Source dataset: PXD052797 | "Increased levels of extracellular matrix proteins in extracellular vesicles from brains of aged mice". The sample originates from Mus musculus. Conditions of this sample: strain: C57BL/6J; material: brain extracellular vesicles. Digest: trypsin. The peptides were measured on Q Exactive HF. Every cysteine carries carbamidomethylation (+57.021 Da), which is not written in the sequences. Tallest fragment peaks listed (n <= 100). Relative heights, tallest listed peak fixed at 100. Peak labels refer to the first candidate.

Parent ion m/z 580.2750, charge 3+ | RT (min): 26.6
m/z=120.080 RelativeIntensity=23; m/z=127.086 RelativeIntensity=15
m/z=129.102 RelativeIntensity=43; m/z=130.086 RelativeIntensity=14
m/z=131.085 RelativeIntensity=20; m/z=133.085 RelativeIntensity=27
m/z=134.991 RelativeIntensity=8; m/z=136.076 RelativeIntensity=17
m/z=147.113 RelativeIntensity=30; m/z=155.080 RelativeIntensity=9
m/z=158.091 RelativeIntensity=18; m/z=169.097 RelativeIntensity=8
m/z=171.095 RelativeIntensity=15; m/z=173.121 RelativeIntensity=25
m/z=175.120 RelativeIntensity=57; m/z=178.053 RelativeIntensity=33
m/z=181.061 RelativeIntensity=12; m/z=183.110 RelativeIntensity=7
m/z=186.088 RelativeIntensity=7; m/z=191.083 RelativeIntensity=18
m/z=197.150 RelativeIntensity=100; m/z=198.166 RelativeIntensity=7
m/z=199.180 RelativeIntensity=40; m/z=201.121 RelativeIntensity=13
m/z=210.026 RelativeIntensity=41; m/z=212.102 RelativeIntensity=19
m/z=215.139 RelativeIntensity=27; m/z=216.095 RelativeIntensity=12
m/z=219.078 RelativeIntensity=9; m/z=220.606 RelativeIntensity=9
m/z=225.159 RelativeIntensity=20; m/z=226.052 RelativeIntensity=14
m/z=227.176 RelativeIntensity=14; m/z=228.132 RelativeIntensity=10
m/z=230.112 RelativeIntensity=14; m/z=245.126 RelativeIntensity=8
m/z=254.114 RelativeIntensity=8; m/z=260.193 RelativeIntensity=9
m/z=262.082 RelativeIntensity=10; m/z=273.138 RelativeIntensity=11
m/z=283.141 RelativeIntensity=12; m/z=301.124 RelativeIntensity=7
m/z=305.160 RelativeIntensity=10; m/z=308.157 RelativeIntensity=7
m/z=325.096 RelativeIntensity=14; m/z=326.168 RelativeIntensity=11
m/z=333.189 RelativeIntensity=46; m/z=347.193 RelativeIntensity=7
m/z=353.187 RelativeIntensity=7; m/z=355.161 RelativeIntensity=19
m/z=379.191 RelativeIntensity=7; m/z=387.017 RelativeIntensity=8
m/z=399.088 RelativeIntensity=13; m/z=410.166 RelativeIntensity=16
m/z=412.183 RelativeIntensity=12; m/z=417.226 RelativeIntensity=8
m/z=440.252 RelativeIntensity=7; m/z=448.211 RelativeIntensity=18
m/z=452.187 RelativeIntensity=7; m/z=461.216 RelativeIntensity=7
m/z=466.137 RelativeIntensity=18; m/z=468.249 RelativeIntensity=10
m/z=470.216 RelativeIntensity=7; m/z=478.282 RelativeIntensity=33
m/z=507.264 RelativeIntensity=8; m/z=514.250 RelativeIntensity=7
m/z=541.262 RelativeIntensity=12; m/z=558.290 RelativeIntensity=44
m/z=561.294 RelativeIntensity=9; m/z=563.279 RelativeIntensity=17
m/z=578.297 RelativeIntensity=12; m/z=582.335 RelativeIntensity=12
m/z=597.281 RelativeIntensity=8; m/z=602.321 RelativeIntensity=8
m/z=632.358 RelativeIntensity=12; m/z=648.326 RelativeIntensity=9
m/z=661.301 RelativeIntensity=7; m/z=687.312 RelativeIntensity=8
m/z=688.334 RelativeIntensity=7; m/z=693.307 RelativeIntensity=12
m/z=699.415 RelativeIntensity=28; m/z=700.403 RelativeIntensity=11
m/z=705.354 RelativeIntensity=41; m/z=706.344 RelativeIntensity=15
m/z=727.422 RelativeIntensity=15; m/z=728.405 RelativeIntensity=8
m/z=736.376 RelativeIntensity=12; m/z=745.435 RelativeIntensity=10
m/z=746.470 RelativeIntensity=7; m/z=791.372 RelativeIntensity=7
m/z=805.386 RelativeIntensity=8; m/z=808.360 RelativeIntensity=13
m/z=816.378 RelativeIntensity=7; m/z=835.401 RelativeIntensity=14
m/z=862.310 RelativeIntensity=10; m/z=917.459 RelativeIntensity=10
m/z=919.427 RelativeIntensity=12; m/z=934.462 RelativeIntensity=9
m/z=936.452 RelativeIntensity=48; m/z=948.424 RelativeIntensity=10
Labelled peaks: {"y1-NH3+": 158.091, "y1+": 175.120, "y4-NH3++": 216.095, "b2+": 262.082, "y3+": 333.189, "y7++": 353.187, "y4+": 448.211, "b4+": 466.137, "y5+": 561.294, "y6+": 648.326, "y7-NH3+": 688.334, "y7+": 705.354, "b7+": 791.372, "y8-H2O+": 816.378, "y9+": 948.424}
Sequences that fit:
1) NM[+15.9949]GM[+15.9949]IVINEGSLDGTR 99%
PTMs: oxidation on M2 and oxidation on M4
Calculated mass: 1737.8026 Da
Mass error: +0.3 ppm
Matched intensity: 17%
Cleavages seen: 9 of 15
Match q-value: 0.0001
Protein: Phospholipid-transporting ATPase IA (Atp8a1, P70704)
Residues: 705-720
Protein's organism: Mus musculus
Observed mass: 1737.803 Da
Order taken from the database: N1-M2, G3-M4, I5-I7, N8-E9, G14-T15